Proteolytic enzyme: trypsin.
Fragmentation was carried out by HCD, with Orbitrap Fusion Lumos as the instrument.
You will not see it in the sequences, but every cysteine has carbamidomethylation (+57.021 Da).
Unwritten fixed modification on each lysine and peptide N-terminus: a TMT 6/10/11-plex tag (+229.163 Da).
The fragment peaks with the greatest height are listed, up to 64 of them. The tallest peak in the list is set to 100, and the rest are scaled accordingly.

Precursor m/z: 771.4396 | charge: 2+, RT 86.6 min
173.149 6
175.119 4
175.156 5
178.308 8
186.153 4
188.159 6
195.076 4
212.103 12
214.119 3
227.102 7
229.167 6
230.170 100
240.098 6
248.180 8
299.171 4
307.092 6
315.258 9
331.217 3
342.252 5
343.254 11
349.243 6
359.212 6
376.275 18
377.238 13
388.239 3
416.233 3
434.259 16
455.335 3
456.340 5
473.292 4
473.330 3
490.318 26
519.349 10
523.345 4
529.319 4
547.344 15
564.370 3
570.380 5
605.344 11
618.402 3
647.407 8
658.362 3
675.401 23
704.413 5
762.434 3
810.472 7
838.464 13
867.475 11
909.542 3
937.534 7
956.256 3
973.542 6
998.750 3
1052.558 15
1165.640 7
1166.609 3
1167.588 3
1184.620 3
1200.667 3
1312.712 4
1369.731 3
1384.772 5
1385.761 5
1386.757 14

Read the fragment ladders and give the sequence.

Precursor (2+) at m/z 771.4396: neutral mass 1540.865 Da.

Reading the y ions from the C-terminus, with water plus a proton (19.018) as the start:
y1 376.275: +357.257 = K(+229.16)
y2 490.318: +114.043 = N
y3 605.344: +115.026 = D
y4 704.413: +99.069 = V
y5 867.475: +163.062 = Y
y? 1165.640: +298.165 = an unresolved gap
Spacing between the final y ion and MH+: 376.23 = F with the terminal +229.16

b ladder from the N-terminus, baseline proton = 1.007:
b1 377.238: +376.231 = F with the terminal +229.16
b2 434.259: +57.021 = G
b3 547.344: +113.085 = L/I
b4 675.401: +128.057 = Q
b5 838.464: +163.063 = Y
b6 937.534: +99.070 = V
b7 1052.558: +115.024 = D
b8 1166.609: +114.051 = N
The whole peptide (MH+ - H2O) lies 357.25 above the last b ion, matching K(+229.16)

So the match is FGLQYVDNK, and its mass works out to 1540.866 Da. Note that the steps do not separate L from I.

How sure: confident
Peak assignments: 230.17 (cleaved tag) | 299.17 (int. GLQ) | 349.24 (a1+) | 376.28 (y1+) | 377.24 (b1+) | 434.26 (b2+) | 473.29 (y2-NH3+) | 490.32 (y2+) | 519.35 (a3+) | 547.34 (b3+) | 605.34 (y3+) | 647.41 (a4+) | 675.40 (b4+) | 704.41 (y4+) | 762.43 (precursor-H2O++) | 810.47 (a5+) | 838.46 (b5+) | 867.48 (y5+) | 909.54 (a6+) | 937.53 (b6+) | 1052.56 (b7+) | 1165.64 (y8+) | 1166.61 (b8+)